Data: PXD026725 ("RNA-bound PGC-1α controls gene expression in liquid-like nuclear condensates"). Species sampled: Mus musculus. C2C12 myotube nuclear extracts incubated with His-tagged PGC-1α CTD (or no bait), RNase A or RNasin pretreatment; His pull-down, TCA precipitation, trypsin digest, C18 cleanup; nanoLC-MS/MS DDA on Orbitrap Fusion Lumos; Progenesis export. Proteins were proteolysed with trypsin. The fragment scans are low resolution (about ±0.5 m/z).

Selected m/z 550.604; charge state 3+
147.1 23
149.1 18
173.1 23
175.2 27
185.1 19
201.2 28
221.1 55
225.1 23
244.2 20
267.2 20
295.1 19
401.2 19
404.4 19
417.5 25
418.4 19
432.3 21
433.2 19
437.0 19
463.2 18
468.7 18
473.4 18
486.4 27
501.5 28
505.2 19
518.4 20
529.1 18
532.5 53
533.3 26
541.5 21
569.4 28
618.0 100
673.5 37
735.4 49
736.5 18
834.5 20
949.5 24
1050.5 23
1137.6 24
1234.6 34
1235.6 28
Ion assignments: 173.1 a2, 175.2 y1, 201.2 b2, 432.3 y3, 569.4 y10 2+, 618.0 y11 2+, 735.4 y6, 736.5 y6 13C, 834.5 y7, 949.5 y8, 1050.5 y9, 1137.6 y10, 1234.6 y11, 1235.6 y11 13C
Sequence: LSSQPSTDVSTDKER 0.99
Monoisotopic mass: 1648.7904 Da
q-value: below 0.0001
Protein's organism: Mus musculus
Precursor neutral mass: 1648.790 Da